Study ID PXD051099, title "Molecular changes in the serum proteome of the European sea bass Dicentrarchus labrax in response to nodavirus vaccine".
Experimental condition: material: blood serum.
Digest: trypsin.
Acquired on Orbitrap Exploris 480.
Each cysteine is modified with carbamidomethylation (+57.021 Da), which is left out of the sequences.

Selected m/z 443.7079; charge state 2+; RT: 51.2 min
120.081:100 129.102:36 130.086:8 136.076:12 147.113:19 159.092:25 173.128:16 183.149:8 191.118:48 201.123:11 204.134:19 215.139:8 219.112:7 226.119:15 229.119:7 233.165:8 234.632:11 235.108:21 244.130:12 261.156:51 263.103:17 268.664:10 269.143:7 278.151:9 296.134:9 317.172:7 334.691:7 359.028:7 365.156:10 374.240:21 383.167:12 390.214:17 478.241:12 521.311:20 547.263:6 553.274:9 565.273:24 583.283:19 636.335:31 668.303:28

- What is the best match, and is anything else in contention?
  1) AFDYWGK	near certain

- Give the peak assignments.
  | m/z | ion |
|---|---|
| 147.113 | y1+ |
| 204.134 | y2+ |
| 390.214 | y3+ |
| 553.274 | y4+ |
| 668.303 | y5+ |
| 219.112 | b2+ |
| 129.102 | y1-H2O+ |
| 130.086 | y1-NH3+ |
| 191.118 | a2+ |
| 235.108 | int. FD-CO |
| 263.103 | int. FD |
| 120.081 | imm(F) |
| 136.076 | imm(Y) |
| 159.092 | imm(W) |

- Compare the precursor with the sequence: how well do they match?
  Using the theoretical m/z of 443.7083, one obtains an error of -1.0 ppm.